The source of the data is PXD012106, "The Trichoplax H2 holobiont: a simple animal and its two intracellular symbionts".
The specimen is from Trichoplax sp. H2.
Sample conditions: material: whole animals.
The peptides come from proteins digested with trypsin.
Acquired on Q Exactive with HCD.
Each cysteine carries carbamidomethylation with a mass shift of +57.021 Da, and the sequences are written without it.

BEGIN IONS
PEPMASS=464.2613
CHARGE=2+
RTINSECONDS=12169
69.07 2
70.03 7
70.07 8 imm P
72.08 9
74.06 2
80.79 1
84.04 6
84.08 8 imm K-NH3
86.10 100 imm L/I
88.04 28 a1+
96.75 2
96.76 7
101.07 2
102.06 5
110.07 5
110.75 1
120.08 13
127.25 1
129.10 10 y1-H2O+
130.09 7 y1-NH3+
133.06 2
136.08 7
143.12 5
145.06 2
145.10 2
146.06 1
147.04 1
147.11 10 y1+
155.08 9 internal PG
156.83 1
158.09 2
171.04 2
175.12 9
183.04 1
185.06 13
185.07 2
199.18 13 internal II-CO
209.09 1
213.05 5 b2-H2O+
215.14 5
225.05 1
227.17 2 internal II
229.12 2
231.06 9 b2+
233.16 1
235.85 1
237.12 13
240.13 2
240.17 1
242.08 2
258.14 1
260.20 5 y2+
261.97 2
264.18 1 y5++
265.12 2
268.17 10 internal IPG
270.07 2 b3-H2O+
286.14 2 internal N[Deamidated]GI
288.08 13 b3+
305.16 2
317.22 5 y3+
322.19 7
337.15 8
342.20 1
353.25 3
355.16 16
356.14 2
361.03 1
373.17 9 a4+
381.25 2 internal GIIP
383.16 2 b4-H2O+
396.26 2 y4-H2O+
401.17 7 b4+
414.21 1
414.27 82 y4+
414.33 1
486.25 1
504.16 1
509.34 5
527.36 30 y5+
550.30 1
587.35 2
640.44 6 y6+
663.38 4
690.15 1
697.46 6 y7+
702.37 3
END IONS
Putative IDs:
1. DN[Deamidated]GIIPGIK: 98%
Calculated mass: 926.5073 Da
Precursor mass error: +0.8 ppm
Intensity explained: 65%
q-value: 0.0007
Protein match: Fructose-bisphosphate aldolase (TRIADDRAFT_38271, B3S803)
Protein positions: 97-105
Precursor neutral mass: 926.508 Da
Order taken from the database: D1-N2